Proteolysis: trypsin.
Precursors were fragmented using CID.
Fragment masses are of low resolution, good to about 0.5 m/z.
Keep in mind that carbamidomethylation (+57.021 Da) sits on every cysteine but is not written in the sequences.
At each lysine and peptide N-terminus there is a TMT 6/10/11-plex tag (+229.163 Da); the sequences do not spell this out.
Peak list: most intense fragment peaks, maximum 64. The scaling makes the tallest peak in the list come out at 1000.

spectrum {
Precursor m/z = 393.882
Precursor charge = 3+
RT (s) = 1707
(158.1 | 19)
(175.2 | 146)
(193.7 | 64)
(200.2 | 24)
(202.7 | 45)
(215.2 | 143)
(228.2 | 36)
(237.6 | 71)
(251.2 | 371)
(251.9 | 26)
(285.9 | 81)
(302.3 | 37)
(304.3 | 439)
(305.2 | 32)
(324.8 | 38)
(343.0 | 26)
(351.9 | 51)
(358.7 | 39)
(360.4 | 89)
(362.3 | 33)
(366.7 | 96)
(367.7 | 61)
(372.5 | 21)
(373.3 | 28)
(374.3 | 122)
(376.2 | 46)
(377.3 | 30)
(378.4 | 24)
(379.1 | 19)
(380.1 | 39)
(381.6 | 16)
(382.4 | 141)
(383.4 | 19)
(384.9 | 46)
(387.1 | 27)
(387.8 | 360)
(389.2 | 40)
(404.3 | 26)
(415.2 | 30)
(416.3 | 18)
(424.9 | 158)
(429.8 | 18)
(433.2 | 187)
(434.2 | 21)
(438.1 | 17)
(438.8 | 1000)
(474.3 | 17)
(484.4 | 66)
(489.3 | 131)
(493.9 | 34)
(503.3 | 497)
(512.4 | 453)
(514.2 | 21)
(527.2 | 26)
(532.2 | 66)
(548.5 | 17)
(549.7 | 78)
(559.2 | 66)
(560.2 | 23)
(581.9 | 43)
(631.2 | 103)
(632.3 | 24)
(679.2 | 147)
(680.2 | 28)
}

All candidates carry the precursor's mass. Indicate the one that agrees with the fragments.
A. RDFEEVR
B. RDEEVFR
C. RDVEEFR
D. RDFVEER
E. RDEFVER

RDFVEER (D). Count the b and y ions that match: 8 for A, 7 for B, 6 for C, 11 for D and 8 for E.

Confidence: 0.99
Matched peaks: 175.2 is y1 | 251.2 is b2^2 | 304.3 is y2 | 374.3 is b4^2 | 387.8 is precursor-H2O^3 | 415.2 is y3-H2O | 433.2 is y3 | 434.2 is y3+i | 438.8 is b5^2 | 503.3 is b6^2 | 532.2 is y4 | 631.2 is b3-NH3 | 632.3 is b3-NH3+i | 679.2 is y5 | 680.2 is y5+i